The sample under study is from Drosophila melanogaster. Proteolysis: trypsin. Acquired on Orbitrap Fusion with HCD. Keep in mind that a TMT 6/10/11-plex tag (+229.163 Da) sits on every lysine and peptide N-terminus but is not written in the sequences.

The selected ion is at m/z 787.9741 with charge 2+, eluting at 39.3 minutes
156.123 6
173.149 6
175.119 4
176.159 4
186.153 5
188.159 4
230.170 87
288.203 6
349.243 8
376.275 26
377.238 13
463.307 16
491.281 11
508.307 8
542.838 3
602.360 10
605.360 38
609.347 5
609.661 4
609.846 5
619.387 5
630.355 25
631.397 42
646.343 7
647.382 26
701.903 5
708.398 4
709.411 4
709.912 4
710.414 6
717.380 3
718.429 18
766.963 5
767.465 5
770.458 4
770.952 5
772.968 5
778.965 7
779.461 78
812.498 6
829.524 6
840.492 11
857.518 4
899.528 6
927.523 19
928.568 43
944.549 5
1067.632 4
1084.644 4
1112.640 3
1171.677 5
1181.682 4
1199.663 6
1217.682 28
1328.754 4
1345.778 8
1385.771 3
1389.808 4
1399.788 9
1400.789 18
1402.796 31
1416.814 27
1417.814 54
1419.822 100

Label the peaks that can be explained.
y1 at 376.275 | y2 at 463.307 | y4 at 631.397 | y5 at 718.429 | y7 at 928.568 | y8++ at 542.838 | b1 at 377.238 | b2 at 491.281 | b3 at 647.382 | b5 at 857.518 | b6 at 944.549 | b8 at 1112.640 | b9 at 1199.663 | y8-NH3 at 1067.632 | b3-NH3 at 630.355 | b5-NH3 at 840.492 | b6-NH3 at 927.523 | a1 at 349.243 | a3 at 619.387 | a5 at 829.524 | a8 at 1084.644 | a9 at 1171.677 | parent-H2O++ at 778.965 | parent-NH3++ at 779.461 | cleaved tag at 230.170

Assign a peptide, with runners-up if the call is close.
FNRPLSPASK
Estimated confidence: 0.99

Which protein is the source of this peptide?
Cuticular protein 97Eb (Cpr97Eb, Q9VB81), residues 136 to 145.

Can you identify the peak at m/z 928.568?
The peak at m/z 928.568 is y7: the last 7 residues (PLSPASK), charge 1+.

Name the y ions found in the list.
y1, y2, y4, y5, y7 and y8.